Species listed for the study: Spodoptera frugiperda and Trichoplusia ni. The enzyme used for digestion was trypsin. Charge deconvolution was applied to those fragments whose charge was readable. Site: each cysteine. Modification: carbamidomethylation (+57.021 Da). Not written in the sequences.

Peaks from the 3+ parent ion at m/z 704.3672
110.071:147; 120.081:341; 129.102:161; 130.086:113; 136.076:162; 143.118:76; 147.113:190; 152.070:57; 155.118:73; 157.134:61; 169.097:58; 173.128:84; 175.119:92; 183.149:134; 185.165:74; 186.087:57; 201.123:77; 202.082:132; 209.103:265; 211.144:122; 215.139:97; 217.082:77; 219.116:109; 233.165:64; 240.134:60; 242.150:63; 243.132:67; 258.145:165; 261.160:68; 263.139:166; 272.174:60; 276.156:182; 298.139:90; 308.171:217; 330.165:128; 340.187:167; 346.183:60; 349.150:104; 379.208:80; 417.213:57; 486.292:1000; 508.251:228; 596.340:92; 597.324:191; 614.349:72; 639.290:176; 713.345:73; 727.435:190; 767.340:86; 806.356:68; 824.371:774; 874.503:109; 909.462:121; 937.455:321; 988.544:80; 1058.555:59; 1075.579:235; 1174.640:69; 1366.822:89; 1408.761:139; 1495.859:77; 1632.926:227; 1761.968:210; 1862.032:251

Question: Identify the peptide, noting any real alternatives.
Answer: AHVAEMQGLVSNFLQPLEK, confident

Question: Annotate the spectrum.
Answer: 110.071: Imm-H, 120.081: Imm-F, 129.102: y1-H2O, 130.086: y1-NH3, 147.113: y1, 183.149: PL-CO internal, 186.087: QG internal, 202.082: SN internal, 209.103: b2, 211.144: PL internal, 215.139: LE-CO internal, 233.165: FL-CO internal, 242.150: LQ internal, 243.132: LE internal, 258.145: y2-H2O, 261.160: FL internal, 276.156: y2, 308.171: b3, 340.187: PLE internal, 349.150: SNF internal, 379.208: b4, 486.292: y4, 508.251: b5, 596.340: y5-H2O, 597.324: y5-NH3, 614.349: y5, 639.290: b6, 727.435: y6, 806.356: b8-H2O, 824.371: b8, 874.503: y7, 909.462: a9, 937.455: b9, 988.544: y8, 1058.555: y9-NH3, 1075.579: y9, 1174.640: y10